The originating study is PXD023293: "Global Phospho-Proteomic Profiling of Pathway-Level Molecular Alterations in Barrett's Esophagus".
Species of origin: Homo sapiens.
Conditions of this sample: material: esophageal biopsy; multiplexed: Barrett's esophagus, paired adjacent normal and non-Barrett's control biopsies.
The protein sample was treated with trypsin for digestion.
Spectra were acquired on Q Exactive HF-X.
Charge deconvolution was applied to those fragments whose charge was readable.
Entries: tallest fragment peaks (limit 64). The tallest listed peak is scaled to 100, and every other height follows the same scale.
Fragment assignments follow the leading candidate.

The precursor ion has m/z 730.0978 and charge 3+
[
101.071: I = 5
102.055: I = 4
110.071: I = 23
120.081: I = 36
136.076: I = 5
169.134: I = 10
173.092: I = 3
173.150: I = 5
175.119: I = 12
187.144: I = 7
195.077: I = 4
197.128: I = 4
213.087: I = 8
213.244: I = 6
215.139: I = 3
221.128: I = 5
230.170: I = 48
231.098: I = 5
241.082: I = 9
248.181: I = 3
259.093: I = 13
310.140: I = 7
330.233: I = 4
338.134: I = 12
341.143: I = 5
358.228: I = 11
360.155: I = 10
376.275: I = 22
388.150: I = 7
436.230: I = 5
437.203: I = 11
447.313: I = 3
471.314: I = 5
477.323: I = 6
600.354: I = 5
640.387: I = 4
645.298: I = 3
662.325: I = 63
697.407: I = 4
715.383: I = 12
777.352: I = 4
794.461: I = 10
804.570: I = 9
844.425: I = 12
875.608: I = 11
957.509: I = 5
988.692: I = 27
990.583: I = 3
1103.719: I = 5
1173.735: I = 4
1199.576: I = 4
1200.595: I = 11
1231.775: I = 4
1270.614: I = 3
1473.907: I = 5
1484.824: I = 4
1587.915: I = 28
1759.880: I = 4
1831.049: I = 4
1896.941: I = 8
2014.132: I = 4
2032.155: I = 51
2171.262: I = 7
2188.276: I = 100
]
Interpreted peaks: y1 (376.275) | y3 (804.570) | y4 (875.608) | y5 (988.692) | y6 (1103.719) | y7 (1231.775) | y9 (1473.907) | y12 (1831.049) | b1 (358.228) | b2 (471.314) | b3 (600.354) | b4 (715.383) | b5 (844.425) | b6 (957.509) | b8 (1200.595) | a1 (330.233) | parent (2188.276) | Imm-Q (101.071) | Imm-E (102.055) | tag ion (230.170)
Proposed sequence: [TMT6plex]-QLEDELQDLAAK[TMT6plex]K[TMT6plex]
Match probability: 99%
Modifications: a TMT 6/10/11-plex tag on the N-terminus, a TMT 6/10/11-plex tag on K12 and a TMT 6/10/11-plex tag on K13; Calculated mass: 2187.2719 Da; Error: -0.2 ppm; Cleavages seen: 11 of 12; Species: Homo sapiens; Measured neutral mass: 2187.272 Da; Order not shown by the fragments: A11-K12